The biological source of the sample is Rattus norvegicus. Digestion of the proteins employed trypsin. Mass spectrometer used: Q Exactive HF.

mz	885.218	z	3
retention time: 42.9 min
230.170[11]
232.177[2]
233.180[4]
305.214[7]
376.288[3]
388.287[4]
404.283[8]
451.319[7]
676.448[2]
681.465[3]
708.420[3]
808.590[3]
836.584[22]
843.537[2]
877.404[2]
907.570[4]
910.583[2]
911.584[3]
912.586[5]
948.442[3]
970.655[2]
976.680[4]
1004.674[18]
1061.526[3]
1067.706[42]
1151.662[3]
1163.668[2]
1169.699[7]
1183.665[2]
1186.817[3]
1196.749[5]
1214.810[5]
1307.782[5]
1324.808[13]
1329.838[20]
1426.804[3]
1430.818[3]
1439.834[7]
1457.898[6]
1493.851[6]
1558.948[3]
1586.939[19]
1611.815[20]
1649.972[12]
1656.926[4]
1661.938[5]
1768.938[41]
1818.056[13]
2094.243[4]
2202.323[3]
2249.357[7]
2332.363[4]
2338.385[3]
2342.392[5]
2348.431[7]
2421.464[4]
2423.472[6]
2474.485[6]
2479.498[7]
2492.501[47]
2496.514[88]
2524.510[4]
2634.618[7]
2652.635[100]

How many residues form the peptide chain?
Peptide length = 13 residues.

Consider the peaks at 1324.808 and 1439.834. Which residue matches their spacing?
The spacing of 115.026 matches aspartate (D), whose residue mass is 115.027.

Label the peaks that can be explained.
451.32 -> y1 +K[TMTpro], 970.66 -> y3 +SK[TMTpro], 1067.71 -> y4 +P, 1196.75 -> y5 +E, 1324.81 -> y6 +Q, 1439.83 -> y7 +D, 1649.97 -> y9 +PI, 1818.06 -> y11 +PA, 404.28 -> b1 +[TMTpro]-V, 836.58 -> b2 +K[TMTpro], 1004.67 -> b4 +PA, 1214.81 -> b6 +PI, 1329.84 -> b7 +D, 1457.90 -> b8 +Q, 1586.94 -> b9 +E, 1307.78 -> y6-17, 376.29 -> a1, 808.59 -> a2, 976.68 -> a4, 1186.82 -> a6, 1558.95 -> a9, 305.21 -> tag ion

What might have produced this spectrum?
[TMTpro]-VK[TMTpro]PAPIDQEPSK[TMTpro]K[TMTpro]
Chance of being right: 99%

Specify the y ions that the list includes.
y1, y3, y4, y5, y6, y7, y9 and y11.